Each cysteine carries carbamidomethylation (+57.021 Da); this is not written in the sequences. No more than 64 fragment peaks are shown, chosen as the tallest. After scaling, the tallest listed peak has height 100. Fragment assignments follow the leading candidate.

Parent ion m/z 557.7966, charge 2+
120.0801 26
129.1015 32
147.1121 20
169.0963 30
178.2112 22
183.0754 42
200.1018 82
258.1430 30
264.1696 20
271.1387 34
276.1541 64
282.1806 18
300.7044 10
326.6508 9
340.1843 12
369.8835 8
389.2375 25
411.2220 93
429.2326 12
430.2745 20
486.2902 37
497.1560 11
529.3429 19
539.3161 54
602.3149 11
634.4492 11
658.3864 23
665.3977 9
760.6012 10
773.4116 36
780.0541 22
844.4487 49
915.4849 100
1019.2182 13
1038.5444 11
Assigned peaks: {"b2-NH3": 183.0754, "b2": 200.1018, "b3": 271.1387, "y4": 430.2745, "y5": 529.3429, "y6": 658.3864, "y7": 773.4116, "y8": 844.4487, "y9": 915.4849}
Peptide candidates: {"AQAADEVAALR": "99%"}
Modified residues: none | Elemental formula: C46H79N15O17 | Intensity explained: 39% | Bond coverage: 6 of 10 | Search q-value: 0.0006

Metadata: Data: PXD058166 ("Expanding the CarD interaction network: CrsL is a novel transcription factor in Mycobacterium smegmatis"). Taxon: Mycolicibacterium smegmatis. Anti-FLAG M2 resin immunoprecipitation from lysates, elution with 3x FLAG peptide, tryptic digestion; nanoLC on Acclaim PepMap100 50 cm column coupled to Orbitrap Fusion Lumos, label-free. Sample conditions: material: cells; genotype: ApeB-FLAG; treatment: anhydrotetracycline induction; dose: 10 ng/mL anhydrotetracycline; time: stationary phase (24 h); medium: Middlebrook 7H9 with 0.2% glycerol and 0.05% Tween 80; extract: anti-FLAG immunoprecipitation eluate. Proteolytic enzyme: trypsin. Acquisition details: instrument Orbitrap Fusion Lumos, fragmentation HCD.